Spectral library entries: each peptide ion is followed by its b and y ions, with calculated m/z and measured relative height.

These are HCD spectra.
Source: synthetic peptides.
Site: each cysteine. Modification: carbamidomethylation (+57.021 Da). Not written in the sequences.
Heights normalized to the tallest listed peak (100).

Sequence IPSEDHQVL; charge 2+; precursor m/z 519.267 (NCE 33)
924.442 43.99% = y8
906.432 6.00% = b8
827.389 38.99% = y7
807.363 12.00% = b7
740.357 7.00% = y6
679.305 22.00% = b6
611.315 6.00% = y5
542.246 2.00% = b5
496.288 12.00% = y4
462.725 100.00% = y8++
453.719 13.00% = b8++
404.185 48.00% = b7++
359.229 4.00% = y3
340.156 2.00% = b6++
231.170 18.99% = y2
211.144 14.00% = b2
132.102 13.00% = y1

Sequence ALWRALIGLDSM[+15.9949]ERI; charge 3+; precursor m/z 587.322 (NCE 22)
994.620 15.00% = b9
936.445 52.00% = y8
881.536 58.98% = b8
879.424 11.00% = y7
824.514 47.00% = b7
814.932 18.99% = b14++
788.419 68.99% = y13++
766.340 100.00% = y6
711.430 71.00% = b6
651.313 48.00% = y5
564.281 11.00% = y4
555.327 11.00% = b10++
525.268 18.01% = y9++
497.813 24.00% = b9++
468.726 36.01% = y8++
441.271 34.01% = b8++
440.216 17.00% = y7++
417.246 20.00% = y3
412.761 22.00% = b7++
383.674 26.00% = y6++
356.219 31.01% = b6++
326.160 17.00% = y5++
288.203 10.00% = y2
185.128 32.01% = b2
132.102 35.01% = y1

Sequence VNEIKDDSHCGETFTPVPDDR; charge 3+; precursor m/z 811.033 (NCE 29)
1632.696 2.00% = b14
1393.605 11.00% = y12
1233.575 21.00% = y11
1176.553 5.00% = y10
1166.511 3.00% = y20++
1109.490 9.00% = y19++
1071.476 3.00% = b19++
1047.510 24.00% = y9
1044.968 12.00% = y18++
1038.485 9.00% = b9
988.426 25.00% = y17++
965.436 3.00% = b17++
946.463 24.00% = y8
924.379 8.00% = y16++
915.902 4.00% = b16++
901.426 3.00% = b8
867.375 14.00% = b15++
866.865 4.00% = y15++
816.852 6.00% = b14++
814.394 9.00% = b7
809.352 8.00% = y14++
799.394 37.01% = y7
765.836 2.00% = y13++
743.317 16.00% = b13++
698.347 100.00% = y6
697.306 2.00% = y12++
692.794 20.00% = b12++
628.272 5.00% = b11++
601.294 5.00% = y5
599.761 10.00% = b10++
519.746 6.00% = b9++
502.226 38.99% = y4
456.245 7.00% = b4
405.173 2.00% = y3
400.201 4.00% = y7++
349.677 4.00% = y6++
343.161 43.99% = b3
290.146 50.00% = y2
214.119 27.00% = b2
175.119 18.99% = y1

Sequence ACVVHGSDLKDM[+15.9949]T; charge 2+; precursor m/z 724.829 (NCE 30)
1217.583 5.08% = y11
1182.557 8.47% = b11
1118.515 13.56% = y10
1067.530 18.64% = b10
1019.446 47.46% = y9
939.435 23.73% = b9
882.387 45.75% = y8
826.351 37.28% = b8
825.366 10.17% = y7
738.334 5.08% = y6
711.324 6.78% = b7
689.310 8.47% = y12++
665.300 33.89% = b12++
624.292 20.34% = b6
623.307 23.73% = y5
609.295 15.26% = y11++
591.782 33.89% = b11++
567.271 42.38% = b5
559.761 16.94% = y10++
534.269 1.70% = b10++
510.223 74.56% = y4
430.212 23.73% = b4
382.128 18.64% = y3
331.143 100.00% = b3
267.101 18.64% = y2
232.075 72.90% = b2

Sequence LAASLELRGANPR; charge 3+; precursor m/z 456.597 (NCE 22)
627.849 42.99% = y12++
592.331 100.00% = y11++
556.812 17.00% = y10++
513.296 5.00% = y9++
457.252 3.00% = y4
456.754 3.00% = y8++
392.233 2.00% = y7++
256.166 2.00% = b3
185.128 16.00% = b2

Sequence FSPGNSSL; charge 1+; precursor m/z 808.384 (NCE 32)
661.315 5.00% = y7
590.257 1.00% = b6
574.283 100.00% = y6
503.225 2.00% = b5
477.230 1.00% = y5
420.209 3.00% = y4
219.134 2.00% = y2

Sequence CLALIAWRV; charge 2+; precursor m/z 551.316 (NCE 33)
941.593 7.00% = y8
828.509 100.00% = y7
757.472 41.99% = y6
644.388 46.00% = y5
531.304 33.01% = y4
460.267 7.00% = y3
458.243 7.00% = b4
345.159 50.98% = b3
274.187 3.00% = y2
274.122 32.01% = b2